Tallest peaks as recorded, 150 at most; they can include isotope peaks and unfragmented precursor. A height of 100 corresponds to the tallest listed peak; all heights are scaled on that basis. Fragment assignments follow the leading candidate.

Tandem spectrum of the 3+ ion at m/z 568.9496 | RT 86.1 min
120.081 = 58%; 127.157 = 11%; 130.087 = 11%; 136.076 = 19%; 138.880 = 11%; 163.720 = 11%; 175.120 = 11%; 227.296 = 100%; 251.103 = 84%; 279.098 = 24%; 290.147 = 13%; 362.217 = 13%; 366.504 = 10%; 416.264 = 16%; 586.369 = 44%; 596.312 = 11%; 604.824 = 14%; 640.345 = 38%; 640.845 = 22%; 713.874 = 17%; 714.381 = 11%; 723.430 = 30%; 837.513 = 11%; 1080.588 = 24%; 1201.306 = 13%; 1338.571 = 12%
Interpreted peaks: 120.081 immonium F; 136.076 immonium Y; 175.120 y1; 251.103 a2; 279.098 b2; 362.217 y7^2; 416.264 y4; 586.369 y6; 596.312 y11-NH3^2; 604.824 y11^2; 640.345 y12^2; 640.845 y12^2 iso1; 713.874 y13^2; 714.381 y13^2 iso1; 723.430 y7; 1080.588 y10
Proposed peptide: DYFAQDELHGLAIGR
Match probability: 0.99
Modifications: none | Molecular formula: C76H113N21O24 | Calculated monoisotopic mass: 1703.8267 Da | Error: +0.1 ppm | Matched intensity: 68% | Bond coverage: 8 of 14

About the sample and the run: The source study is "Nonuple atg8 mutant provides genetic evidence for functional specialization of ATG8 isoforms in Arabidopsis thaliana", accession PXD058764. Species of origin: Arabidopsis thaliana. Digestion was done with trypsin. Instrument: Orbitrap Exploris 480 (fragmentation by HCD).